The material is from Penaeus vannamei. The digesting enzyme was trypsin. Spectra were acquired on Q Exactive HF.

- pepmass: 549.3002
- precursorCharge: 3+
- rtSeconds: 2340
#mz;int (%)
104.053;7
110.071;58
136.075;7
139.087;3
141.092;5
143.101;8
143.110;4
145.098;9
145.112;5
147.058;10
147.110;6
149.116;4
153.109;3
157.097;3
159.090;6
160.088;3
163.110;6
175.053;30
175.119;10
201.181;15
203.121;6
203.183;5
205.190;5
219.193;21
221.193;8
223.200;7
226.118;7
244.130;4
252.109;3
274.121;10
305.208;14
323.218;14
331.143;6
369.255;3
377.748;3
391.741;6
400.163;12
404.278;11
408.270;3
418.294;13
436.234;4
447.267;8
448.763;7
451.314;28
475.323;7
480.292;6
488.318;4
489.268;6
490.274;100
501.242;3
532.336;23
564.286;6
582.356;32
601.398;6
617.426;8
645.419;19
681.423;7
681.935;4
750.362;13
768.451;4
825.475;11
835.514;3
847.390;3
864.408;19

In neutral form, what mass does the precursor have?
Take the m/z, subtract 1.00728, multiply what remains by 3, and you get 1644.879 Da.

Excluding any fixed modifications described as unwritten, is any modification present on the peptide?
Yes, an iTRAQ 8-plex tag on the N-terminus.

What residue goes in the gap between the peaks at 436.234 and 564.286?
The spacing comes out at 128.052. That corresponds to glutamine (Q), residue mass 128.059.

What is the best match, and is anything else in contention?
(itraq8)-VAGLHNWQNFR
Posterior probability: 99%

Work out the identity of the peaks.
- Imm-H, 110.071
- Imm-W, 159.090
- y1, 175.119
- cleaved tag, 305.208
- b5++, 391.741
- b1, 404.278
- y3, 436.234
- b6++, 448.763
- b2, 475.323
- y7++, 501.242
- b3, 532.336
- y4, 564.286
- a4, 617.426
- b4, 645.419
- y5, 750.362
- y6-NH3, 847.390
- y6, 864.408